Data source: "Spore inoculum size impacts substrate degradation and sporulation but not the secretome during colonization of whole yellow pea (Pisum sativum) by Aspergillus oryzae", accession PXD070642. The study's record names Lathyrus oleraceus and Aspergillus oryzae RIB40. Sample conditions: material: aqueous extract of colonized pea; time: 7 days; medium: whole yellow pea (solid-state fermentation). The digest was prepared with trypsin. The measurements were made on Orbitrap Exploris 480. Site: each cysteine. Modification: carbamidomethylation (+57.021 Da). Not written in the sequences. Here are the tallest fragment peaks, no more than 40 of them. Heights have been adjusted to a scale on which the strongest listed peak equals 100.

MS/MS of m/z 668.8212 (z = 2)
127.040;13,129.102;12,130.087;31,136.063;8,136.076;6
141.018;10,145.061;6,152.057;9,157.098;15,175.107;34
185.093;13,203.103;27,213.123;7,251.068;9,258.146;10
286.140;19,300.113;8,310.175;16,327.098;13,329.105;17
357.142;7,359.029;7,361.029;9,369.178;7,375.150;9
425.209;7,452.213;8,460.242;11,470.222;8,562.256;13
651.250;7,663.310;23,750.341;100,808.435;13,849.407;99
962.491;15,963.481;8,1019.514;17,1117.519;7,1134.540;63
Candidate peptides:
1) TTN[Deamidated]GIVSTNESGR [99%]
Mods: deamidation on N3
Elemental formula: C52H89N17O24
Precursor error: +0.9 ppm
Cleavages seen: 7 of 12
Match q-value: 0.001
Neutral mass: 1335.628 Da
Fragment matches: 562.256 = y5 | 663.310 = y6 | 750.341 = y7 | 849.407 = y8 | 425.209 = y8++ | 962.491 = y9 | 1019.514 = y10 | 1134.540 = y11 | 203.103 = b2 | 375.150 = b4 | 1117.519 = y11-NH3 | 185.093 = b2-H2O | 357.142 = b4-H2O | 470.222 = b5-H2O | 175.107 = a2 | 145.061 = internal-SG | 286.140 = internal-N[Deamidated]GI